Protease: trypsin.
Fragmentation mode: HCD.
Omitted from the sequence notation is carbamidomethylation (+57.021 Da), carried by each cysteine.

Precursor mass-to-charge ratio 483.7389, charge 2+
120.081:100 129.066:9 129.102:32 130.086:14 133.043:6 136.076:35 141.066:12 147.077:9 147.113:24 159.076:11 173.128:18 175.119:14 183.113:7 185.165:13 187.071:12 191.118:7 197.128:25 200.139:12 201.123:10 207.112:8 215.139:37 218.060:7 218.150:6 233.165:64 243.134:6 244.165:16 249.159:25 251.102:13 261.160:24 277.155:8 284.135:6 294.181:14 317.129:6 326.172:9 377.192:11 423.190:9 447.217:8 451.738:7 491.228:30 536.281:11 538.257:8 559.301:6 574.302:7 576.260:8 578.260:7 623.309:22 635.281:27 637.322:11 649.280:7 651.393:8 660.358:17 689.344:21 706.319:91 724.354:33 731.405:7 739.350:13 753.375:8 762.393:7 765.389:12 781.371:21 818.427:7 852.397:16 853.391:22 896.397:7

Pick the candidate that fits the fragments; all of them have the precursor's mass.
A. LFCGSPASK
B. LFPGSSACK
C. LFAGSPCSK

Select C (LFAGSPCSK).

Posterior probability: 0.99
Assignments: 147.11 y1, 491.23 y4, 578.26 y5, 635.28 y6, 706.32 y7, 853.39 y8, 261.16 b2, 129.10 y1-H2O, 130.09 y1-NH3, 233.17 a2, 120.08 immonium F, 133.04 immonium C(cam)